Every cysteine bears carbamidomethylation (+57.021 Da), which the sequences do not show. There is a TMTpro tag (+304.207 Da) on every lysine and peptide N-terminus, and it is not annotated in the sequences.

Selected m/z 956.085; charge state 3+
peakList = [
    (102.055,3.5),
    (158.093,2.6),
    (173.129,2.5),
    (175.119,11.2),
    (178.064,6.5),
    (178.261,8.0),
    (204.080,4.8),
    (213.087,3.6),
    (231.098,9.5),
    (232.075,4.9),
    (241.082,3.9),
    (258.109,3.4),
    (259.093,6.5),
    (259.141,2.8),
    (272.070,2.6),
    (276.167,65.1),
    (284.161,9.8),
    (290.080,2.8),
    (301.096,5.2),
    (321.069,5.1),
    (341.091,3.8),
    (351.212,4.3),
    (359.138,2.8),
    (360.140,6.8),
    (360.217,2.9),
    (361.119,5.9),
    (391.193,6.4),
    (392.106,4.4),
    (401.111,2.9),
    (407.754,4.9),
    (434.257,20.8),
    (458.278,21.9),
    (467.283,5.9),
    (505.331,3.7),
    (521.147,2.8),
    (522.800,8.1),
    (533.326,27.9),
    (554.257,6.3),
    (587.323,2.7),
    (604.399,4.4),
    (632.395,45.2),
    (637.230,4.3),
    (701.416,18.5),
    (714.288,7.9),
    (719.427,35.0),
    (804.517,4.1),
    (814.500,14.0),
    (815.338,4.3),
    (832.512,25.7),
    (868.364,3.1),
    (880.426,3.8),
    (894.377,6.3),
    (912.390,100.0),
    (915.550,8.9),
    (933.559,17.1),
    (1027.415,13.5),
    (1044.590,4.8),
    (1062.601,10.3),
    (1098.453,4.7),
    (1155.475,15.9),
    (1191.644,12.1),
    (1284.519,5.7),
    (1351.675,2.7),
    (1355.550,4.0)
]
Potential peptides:
* EVVSLTEECCAEGADPTCYDTR	90%
Modifications: only the fixed ones | Molecular formula: C110[13C]7H185N29[15N]2O46S3 | Bond coverage: 21 of 21 | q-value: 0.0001 | Source protein: Vitamin D-binding protein (Gc, P21614) | Residues: 66-87 | Protein's organism: Mus musculus | Residues the ladder does not order: none
Annotation:
- y7, 912.390
- y2, 276.167
- b3, 632.395
- b4, 719.427
- b2, 533.326
- b5, 832.512
- b1, 434.257
- b4-H2O, 701.416
- b6, 933.559
- y10, 1155.475
- b5-H2O, 814.500
- y8, 1027.415
- b8, 1191.644
- y1, 175.119
- b7, 1062.601
- int(TE), 231.098
- b6-H2O, 915.550
- y5, 714.288
- int(TEE), 360.140
- int(EE), 259.093
- y3, 391.193
- y4, 554.257
- y7-H2O, 894.377
- int(CAE), 361.119
- y11, 1284.519
- int(CC), 321.069
- int(CA), 232.075
- int(CA-CO), 204.080
- b7-H2O, 1044.590
- y9, 1098.453
- a3, 604.399
- int(CCA), 392.106
- int(PTCYD), 637.230
- y6, 815.338
- a5, 804.517
- y12, 1355.550
- int(EE-H2O), 241.082
- a2, 505.331
- int(DP), 213.087
- immonium E, 102.055
- int(AEG), 258.109
- y2-NH3, 259.141
- int(EC), 290.080
- int(ECCA), 521.147
- int(PTC), 359.138
- b9, 1351.675
- y1-NH3, 158.093
- int(EC-H2O), 272.070

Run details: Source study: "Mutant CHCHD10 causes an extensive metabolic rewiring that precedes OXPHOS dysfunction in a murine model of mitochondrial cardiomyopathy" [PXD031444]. The sample material stems from Mus musculus. The study asks how mutant CHCHD10 drives metabolic rewiring and the mitochondrial integrated stress response in the heart before bioenergetic failure. Heart tissue from CHCHD10 knock-in mutant mice and wild-type controls was profiled by proteomics. Conditions of this sample: material: heart. Protein digestion was performed with trypsin. Fragmentation: HCD; instrument: Orbitrap Fusion Lumos.